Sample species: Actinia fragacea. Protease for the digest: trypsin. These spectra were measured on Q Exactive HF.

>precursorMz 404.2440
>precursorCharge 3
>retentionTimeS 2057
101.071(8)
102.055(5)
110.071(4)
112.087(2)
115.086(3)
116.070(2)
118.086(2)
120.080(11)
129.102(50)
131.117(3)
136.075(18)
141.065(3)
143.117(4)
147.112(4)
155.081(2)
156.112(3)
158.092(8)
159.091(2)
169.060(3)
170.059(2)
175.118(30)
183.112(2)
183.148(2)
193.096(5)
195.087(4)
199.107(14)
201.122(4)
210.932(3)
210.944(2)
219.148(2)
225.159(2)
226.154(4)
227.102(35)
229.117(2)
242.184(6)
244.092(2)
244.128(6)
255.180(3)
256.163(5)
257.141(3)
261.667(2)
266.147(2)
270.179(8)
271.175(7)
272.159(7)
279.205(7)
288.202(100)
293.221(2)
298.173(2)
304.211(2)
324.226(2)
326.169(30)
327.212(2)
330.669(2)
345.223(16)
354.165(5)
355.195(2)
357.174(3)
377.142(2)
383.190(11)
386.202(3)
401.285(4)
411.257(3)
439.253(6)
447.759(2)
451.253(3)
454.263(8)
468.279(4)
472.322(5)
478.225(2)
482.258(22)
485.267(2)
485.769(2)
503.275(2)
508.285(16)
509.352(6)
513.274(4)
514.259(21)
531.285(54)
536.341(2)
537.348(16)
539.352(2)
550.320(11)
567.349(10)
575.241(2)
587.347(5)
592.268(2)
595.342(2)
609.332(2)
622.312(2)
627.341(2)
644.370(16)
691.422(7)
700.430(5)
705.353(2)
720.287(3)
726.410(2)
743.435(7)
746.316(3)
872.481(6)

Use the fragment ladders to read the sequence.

The precursor ion (m/z 404.2440, charge 3+) has a neutral mass of 1209.710 Da.

y ions: C-terminus first, starting mass water plus a proton (19.018):
y1 175.118: +156.100 = R
y2 288.202: +113.084 = L/I
y4 531.285: +243.083 = possibly D + Q, or E + N, or G + W
y5 644.370: +113.085 = L/I
y6 743.435: +99.065 = V
y7 872.481: +129.046 = E
Between the last y ion and the whole peptide (MH+): 338.24 = residues not identified by this step

From a start of one proton (1.007), the b ions read from the N-terminal end:
b2 242.184: +241.177 = possibly K + L/I
b4 468.279: +226.095 = possibly E + P
b5 567.349: +99.070 = V

b 242.184 plus y 872.481 differs from the neutral mass plus two protons by 97.06 = P

These steps get as far as [gap 241.177]PEVL[gap 243.083]LR, leaving the gaps open. Any L could be I.

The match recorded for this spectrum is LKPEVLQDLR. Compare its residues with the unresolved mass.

LK weighs 241.179, for the gap of 241.177.
QD weighs 243.086, for the gap of 243.083.
The peptide's calculated mass is 1209.708 Da.

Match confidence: good, 95%
Explained peaks:
y1 +R 175.12
y2 +L 288.20
y4 +QD 531.29
y4²⁺ 266.15
y5 +L 644.37
y6 +V 743.44
y7 +E 872.48
y8²⁺ +P 485.27
b2 +LK 242.18
b4 +PE 468.28
b5 +V 567.35
y1-NH3 158.09
y2-NH3 271.18
y3-NH3 386.20
y4-H2O 513.27
y4-NH3 514.26
y4-H2O²⁺ 257.14
y5-NH3 627.34
y6-NH3 726.41
b2-NH3 225.16
b4-NH3 451.25
b5-NH3 550.32
a5 539.35
internal-PEV 326.17
internal-KPE 355.20
internal-LQD 357.17
internal-PEVL 439.25
internal-KPEV 454.26
immonium Q 101.07
immonium E 102.06
immonium R-NH3 112.09
y8²⁺ iso1 485.77
Likely co-fragmented peptide: EGEGHLDALLR/3 at m/z 403.88, with y3 401.29, y4 472.32, y5 587.35, y6 700.43